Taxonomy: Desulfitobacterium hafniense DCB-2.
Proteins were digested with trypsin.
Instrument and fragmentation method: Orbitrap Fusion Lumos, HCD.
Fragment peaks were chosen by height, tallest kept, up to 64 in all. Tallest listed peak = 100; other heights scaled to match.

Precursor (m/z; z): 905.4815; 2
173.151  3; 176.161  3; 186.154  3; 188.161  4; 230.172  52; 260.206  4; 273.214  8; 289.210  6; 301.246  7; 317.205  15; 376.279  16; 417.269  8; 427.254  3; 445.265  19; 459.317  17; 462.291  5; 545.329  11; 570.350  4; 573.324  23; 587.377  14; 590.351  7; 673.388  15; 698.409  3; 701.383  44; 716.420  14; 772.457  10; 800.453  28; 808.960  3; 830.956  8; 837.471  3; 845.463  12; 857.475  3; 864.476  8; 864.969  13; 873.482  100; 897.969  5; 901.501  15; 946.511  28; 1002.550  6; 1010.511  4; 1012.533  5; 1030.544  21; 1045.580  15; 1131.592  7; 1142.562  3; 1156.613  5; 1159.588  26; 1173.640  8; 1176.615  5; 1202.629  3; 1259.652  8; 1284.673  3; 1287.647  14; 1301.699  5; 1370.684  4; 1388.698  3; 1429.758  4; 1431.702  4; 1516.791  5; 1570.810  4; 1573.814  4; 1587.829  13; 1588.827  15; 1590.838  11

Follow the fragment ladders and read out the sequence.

The precursor ion (m/z 905.4815, charge 2+) has a neutral mass of 1808.948 Da.

b ions read from the N-terminal end; the starting point is a proton (1.007):
b1 317.205: +316.198 = S with the terminal +229.16
b2 445.265: +128.060 = Q
b3 573.324: +128.059 = Q
b4 701.383: +128.059 = Q
b5 800.453: +99.070 = V
b6 901.501: +101.048 = T
b7 1030.544: +129.043 = E
b8 1159.588: +129.044 = E
b9 1287.647: +128.059 = Q
From the final b ion to the whole peptide (MH+ minus water): 504.30 = possibly K(+229.16) + M(+15.99) (order not shown)

From these steps alone: [TMT6plex]-SQQQVTEEQ[gap 504.30].

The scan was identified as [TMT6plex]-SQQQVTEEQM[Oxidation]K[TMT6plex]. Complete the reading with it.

504.30 Da is M[Oxidation]K[TMT6plex], whose residues add up to 504.293.
Whole peptide: calculated 1808.934 Da, measured 1808.948.

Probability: 99%
Fragment matches:
873.482: prec-CH4SO(2+)
230.172: tag ion
701.383: b4
946.511: y6-CH4SO
800.453: b5
1159.588: b8
573.324: b3
1030.544: b7
445.265: b2
459.317: y2-CH4SO
376.279: y1
901.501: b6
1045.580: y7-CH4SO
317.205: b1
673.388: a4
716.420: y4-CH4SO
587.377: y3-CH4SO
1287.647: b9
845.463: y5-CH4SO
545.329: a3
772.457: a5
1173.640: y8-CH4SO
417.269: a2
1259.652: a9
1131.592: a8
289.210: a1
1002.550: a7
1301.699: y9-CH4SO
1012.533: b7-H2O
1370.684: b10-CH4SO
1429.758: y10-CH4SO
1010.511: y6
427.254: b2-H2O
1142.562: b8-NH3